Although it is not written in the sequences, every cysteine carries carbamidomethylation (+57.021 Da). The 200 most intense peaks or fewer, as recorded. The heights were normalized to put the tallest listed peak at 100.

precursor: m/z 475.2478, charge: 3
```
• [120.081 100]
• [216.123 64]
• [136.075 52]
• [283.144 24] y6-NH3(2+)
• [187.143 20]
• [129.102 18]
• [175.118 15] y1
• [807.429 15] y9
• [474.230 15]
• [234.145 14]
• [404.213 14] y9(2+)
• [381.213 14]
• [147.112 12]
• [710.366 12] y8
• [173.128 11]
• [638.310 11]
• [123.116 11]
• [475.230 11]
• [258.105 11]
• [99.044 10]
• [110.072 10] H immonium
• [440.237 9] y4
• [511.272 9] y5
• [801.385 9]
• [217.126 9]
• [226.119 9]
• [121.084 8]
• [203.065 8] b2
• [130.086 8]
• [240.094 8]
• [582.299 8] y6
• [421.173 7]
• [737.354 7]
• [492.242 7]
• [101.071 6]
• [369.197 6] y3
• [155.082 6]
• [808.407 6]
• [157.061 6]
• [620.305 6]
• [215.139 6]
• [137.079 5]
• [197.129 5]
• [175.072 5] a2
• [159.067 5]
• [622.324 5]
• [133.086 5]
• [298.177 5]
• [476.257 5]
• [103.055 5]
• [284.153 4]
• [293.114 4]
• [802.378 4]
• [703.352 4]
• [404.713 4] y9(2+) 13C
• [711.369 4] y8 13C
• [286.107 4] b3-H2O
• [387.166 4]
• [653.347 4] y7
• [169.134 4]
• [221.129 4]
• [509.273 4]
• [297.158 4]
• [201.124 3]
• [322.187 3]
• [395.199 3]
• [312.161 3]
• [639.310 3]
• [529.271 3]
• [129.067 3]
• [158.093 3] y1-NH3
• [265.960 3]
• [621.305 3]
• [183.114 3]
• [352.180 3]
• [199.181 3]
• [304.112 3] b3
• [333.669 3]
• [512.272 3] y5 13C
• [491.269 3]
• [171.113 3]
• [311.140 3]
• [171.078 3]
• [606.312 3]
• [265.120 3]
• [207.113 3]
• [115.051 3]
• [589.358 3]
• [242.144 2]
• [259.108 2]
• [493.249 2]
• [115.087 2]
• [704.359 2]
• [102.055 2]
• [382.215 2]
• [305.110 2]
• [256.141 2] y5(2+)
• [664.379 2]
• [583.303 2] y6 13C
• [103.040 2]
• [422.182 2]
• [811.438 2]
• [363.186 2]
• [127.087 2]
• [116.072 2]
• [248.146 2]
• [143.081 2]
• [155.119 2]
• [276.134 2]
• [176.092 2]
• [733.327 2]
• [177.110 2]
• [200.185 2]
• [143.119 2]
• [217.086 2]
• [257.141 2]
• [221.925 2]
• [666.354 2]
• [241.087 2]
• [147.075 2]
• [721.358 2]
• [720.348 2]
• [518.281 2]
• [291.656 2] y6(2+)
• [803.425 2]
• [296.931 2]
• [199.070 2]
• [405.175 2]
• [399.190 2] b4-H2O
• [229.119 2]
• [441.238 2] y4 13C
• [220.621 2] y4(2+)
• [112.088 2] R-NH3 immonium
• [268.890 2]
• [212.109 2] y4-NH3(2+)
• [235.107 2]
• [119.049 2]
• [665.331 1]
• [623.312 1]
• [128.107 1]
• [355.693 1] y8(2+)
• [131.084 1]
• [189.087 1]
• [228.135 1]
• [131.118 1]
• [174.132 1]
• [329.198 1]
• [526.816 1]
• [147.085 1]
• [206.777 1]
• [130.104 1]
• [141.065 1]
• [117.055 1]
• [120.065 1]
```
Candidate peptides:
1. SDTLTVPGAAAAGHR: 0.99
PTMs: none; Theoretical neutral mass: 1422.7215 Da; Explained intensity: 20%; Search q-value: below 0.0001; From protein: Cyclic nucleotide-gated channel beta-1 (Cngb1, E1AZ71); Residues: 574-588; Protein's organism: Mus musculus; Observed mass: 1422.722 Da

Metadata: Source organism: Mus musculus. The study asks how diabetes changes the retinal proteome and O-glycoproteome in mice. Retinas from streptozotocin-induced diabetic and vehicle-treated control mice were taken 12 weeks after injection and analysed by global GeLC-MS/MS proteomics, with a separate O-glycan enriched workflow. Conditions of this sample: strain: C57BL/6J; material: retina; extract: global proteome (no glycan enrichment). Enzymatic digestion was performed using trypsin. Acquisition: HCD on LTQ Orbitrap Velos.